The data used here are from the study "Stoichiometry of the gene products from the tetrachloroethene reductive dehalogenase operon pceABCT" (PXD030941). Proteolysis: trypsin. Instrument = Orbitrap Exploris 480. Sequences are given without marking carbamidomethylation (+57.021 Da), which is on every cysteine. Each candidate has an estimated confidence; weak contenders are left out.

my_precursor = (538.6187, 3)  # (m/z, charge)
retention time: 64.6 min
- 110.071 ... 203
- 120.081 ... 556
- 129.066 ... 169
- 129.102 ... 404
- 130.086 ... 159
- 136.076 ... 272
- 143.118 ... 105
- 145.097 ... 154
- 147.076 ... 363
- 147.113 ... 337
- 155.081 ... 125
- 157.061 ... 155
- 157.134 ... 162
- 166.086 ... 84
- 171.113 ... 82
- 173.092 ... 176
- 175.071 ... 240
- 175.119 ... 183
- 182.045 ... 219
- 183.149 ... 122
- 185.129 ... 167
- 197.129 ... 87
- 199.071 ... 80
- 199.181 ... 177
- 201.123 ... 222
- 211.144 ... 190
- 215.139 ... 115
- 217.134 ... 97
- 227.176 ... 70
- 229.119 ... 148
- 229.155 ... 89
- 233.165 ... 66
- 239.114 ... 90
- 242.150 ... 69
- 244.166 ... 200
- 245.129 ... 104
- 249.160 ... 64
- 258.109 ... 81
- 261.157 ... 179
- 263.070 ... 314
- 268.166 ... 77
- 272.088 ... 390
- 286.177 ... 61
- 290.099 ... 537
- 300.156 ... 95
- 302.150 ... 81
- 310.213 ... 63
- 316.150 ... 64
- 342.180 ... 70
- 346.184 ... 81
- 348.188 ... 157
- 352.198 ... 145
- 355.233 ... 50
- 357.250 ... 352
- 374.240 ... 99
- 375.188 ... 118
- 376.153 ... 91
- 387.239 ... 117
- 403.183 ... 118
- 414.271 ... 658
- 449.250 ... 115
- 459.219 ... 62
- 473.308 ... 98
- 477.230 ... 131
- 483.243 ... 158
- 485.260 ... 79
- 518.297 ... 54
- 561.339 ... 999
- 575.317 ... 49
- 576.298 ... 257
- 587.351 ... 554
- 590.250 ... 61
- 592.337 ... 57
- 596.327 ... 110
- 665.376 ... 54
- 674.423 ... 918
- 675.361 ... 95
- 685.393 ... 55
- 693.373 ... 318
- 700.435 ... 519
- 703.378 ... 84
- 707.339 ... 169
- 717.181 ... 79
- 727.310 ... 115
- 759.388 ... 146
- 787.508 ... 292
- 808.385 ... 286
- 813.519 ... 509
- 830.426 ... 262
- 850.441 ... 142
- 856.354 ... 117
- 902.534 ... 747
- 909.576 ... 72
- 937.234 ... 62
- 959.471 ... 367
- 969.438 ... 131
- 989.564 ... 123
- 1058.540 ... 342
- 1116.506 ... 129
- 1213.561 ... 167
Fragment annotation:
* 110.071 = imm. H
* 120.081 = imm. F
* 129.102 = y1-H2O+
* 130.086 = y1-NH3+
* 147.113 = y1+
* 166.086 = y4-NH3++
* 239.114 = b2+
* 261.157 = y3+
* 348.188 = y4+
* 352.198 = b3+
* 449.250 = b4+
* 459.219 = y5-H2O+
* 477.230 = y5+
* 576.298 = y6+
* 665.376 = a6+
* 675.361 = b6-H2O+
* 693.373 = b6+
* 707.339 = y7+
* 808.385 = y8+
Candidate: HTIPPFITMVESGGK
Match probability: 0.99
Lower-ranked matches: -
Modified residues: none
Calculated monoisotopic mass: 1612.8283 Da
Share of listed intensity explained: 20%
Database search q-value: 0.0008
Precursor neutral mass: 1612.834 Da
Residues whose order the peaks leave open: H1-T2, P5-F6
Probably co-isolated: IAAEGIVEAYIHGGGR [z=3] - y1+ 175.119, b2+ 185.129, y4+ 346.184, y5+ 483.243, y6+ 596.327, y7+ 759.388, y8+ 830.426, y9+ 959.471, y10+ 1058.540